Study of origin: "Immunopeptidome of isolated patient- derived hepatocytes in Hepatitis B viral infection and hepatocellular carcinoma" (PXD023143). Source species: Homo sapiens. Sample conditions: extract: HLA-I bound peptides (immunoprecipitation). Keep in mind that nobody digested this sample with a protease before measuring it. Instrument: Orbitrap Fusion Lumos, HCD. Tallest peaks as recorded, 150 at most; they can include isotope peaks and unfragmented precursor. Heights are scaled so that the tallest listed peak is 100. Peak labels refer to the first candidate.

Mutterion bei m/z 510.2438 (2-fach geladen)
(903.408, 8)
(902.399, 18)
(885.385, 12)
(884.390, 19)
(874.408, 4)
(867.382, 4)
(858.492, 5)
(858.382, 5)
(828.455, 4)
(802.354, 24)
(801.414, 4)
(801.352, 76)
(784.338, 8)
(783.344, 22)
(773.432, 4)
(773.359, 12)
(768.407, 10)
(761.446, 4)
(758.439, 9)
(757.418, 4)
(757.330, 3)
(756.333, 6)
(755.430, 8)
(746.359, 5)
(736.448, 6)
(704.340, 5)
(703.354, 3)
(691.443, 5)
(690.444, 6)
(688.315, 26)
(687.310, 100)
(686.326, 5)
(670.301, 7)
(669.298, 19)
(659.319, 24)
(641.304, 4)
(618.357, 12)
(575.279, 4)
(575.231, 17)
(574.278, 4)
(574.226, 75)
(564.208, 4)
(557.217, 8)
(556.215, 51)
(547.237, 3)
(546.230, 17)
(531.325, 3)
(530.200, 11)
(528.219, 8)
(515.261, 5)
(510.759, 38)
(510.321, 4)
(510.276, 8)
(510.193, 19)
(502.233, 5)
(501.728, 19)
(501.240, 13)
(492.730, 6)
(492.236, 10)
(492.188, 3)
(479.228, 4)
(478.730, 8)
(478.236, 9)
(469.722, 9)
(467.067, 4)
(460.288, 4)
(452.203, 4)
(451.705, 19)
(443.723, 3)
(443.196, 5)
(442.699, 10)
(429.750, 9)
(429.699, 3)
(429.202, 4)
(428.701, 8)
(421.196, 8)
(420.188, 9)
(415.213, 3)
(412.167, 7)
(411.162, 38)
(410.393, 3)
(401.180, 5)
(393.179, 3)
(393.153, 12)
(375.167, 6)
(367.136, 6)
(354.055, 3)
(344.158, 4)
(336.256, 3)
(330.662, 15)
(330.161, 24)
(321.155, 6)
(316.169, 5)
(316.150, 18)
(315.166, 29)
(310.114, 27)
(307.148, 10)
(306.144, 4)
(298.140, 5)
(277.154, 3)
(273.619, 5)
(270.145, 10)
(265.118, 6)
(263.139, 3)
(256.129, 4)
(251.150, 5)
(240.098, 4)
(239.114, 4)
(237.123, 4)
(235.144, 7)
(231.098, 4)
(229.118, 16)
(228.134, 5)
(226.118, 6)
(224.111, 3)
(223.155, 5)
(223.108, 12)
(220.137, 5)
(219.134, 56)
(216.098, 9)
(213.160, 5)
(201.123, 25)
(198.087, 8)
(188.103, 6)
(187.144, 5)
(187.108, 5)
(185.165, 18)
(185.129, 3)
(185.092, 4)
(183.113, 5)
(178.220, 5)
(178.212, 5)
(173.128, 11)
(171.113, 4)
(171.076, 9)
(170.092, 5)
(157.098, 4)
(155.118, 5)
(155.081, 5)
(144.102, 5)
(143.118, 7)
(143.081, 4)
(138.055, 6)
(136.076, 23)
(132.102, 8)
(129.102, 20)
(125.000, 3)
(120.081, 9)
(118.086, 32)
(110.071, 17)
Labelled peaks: y1 +V at 118.086, y2 +T at 219.134, b3 +DGH at 310.114, b4 +T at 411.162, b5 +Y at 574.226, b6 +L at 687.310, b6(2+) at 344.158, b7 +N at 801.352, b7(2+) at 401.180, b8 +T at 902.399, b8(2+) at 451.705, y2-H2O at 201.123, y3-H2O at 315.166, y3-NH3 at 316.150, y7-H2O(2+) at 415.213, y8-H2O(2+) at 443.723, b4-H2O at 393.153, b5-H2O at 556.215, b6-H2O at 669.298, b7-H2O at 783.344, b8-H2O at 884.390, b8-H2O(2+) at 442.699, a5 at 546.230, a6 at 659.319, a7 at 773.359, a8 at 874.408, parent-H2O(2+) at 501.240, parent-NH3(2+) at 501.728, int(NT-CO) at 188.103, int(NT-H2O) at 198.087, int(NT) at 216.098, int(LN) at 228.134, int(TY-CO) at 237.123, int(HT) at 239.114, int(TY) at 265.118, int(YL) at 277.154, int(HTYL) at 515.261, Imm-H at 110.071, Imm-Y at 136.076, y2 isotope at 220.137, y3-H2O isotope at 316.169, b4 isotope at 412.167, b8-H2O(2+) isotope at 443.196, b8(2+) isotope at 452.203, parent-NH3(2+) isotope at 502.233, a5 isotope at 547.237, b5-H2O isotope at 557.217, b5 isotope at 575.231, b6-H2O isotope at 670.301, b6 isotope at 688.315, b7 isotope at 802.354, b8 isotope at 903.408
Possible sequences:
  DGHTYLNTV (prob. 99%)
Chemical formula: C44H66N12O16
Theoretical neutral mass: 1018.4720 Da
Error: +1.1 ppm
Matched intensity: 59%
Bonds covered: 6 of 8
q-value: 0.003
Protein match: Kelch-like protein 4 (KLHL4, Q9C0H6)
Location: 679-687
Residues the ladder does not order: D1-H3